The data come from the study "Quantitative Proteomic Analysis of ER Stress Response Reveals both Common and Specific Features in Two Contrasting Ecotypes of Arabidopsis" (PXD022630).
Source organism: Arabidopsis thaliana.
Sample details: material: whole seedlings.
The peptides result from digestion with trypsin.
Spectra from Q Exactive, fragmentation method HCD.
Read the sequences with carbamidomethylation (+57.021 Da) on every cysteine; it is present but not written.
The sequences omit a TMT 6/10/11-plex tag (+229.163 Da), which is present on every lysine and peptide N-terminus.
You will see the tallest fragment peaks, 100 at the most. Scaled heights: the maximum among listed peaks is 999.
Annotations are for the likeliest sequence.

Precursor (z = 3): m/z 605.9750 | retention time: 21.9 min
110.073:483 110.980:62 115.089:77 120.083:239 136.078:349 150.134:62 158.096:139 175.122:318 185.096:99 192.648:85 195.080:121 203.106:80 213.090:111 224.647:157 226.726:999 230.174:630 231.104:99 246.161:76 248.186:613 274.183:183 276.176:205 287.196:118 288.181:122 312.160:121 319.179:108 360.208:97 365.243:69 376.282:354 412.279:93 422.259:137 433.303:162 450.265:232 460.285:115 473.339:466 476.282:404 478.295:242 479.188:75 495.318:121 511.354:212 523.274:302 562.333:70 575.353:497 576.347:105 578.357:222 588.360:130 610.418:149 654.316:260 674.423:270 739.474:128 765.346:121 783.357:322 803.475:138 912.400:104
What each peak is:
| m/z | ion |
|---|---|
| 136.078 | imm(Y) |
| 158.096 | y1-NH3 |
| 175.122 | y1 |
| 230.174 | intact tag |
| 246.161 | y2 |
| 360.208 | y3 |
| 412.279 | b2-CH4SO |
| 476.282 | b2 |
| 511.354 | b3-CH4SO |
| 523.274 | y4 |
| 575.353 | b3 |
| 576.347 | b3 M+1 |
| 610.418 | b4-CH4SO |
| 654.316 | y5 |
| 674.423 | b4 |
| 739.474 | b5-CH4SO |
| 765.346 | y6-H2O |
| 783.357 | y6 |
| 803.475 | b5 |
| 912.400 | y7 |
Peptide: M[Oxidation]VVVETEEMYNAR (99%)
Modifications: oxidation on M1
Error: +15.7 ppm
Intensity explained: 42%
Backbone bonds with an ion: 11 of 12
Protein: Large ribosomal subunit protein uL30m (At5g55140, A0A178U792)
Location: 68-80